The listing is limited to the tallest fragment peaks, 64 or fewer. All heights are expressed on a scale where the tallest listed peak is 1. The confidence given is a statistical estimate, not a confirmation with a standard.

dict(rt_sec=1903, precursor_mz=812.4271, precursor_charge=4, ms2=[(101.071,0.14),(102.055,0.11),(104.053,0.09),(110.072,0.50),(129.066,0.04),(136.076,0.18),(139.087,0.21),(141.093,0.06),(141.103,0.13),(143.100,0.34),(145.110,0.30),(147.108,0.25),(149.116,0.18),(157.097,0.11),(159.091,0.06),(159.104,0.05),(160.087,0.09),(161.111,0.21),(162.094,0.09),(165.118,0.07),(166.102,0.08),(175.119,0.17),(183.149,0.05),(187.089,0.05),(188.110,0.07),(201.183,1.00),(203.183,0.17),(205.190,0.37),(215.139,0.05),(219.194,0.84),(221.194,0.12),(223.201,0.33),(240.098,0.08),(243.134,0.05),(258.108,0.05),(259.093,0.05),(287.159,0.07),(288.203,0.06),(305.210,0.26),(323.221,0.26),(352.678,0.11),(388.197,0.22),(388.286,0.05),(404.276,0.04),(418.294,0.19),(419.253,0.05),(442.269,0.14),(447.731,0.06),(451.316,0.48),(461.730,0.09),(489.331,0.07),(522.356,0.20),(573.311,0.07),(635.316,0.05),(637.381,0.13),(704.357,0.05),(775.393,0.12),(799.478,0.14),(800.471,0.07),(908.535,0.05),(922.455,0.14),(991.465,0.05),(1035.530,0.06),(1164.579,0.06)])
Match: (+304.21)-HMMAFIEQEANEK(+304.21)AEEIDAK(+304.21)
Match confidence: 0.99
Molecular formula: C120[13C]21H228N35[15N]3O44S2
Theoretical neutral mass: 3245.6829 Da
Error: -1.1 ppm
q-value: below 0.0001
Neutral mass: 3245.679 Da
Order taken from the database: Q8-I17
Identified fragments: {"110.072": "Imm-H", "451.316": "y1", "305.210": "intact tag", "388.197": "b4++", "522.356": "y2", "442.269": "b1", "922.455": "b5", "101.071": "Imm-Q", "637.381": "y3", "775.393": "b4", "352.678": "b3++", "102.055": "Imm-E", "461.730": "b5++", "104.053": "Imm-M", "287.159": "b2++", "573.311": "b2", "1164.579": "b7", "1035.530": "b6", "704.357": "b3"}

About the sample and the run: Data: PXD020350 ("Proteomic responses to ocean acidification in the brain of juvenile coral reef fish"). In terms of species, the sample is from Acanthochromis polyacanthus. The peptides result from digestion with trypsin. The peptides were measured on Q Exactive HF.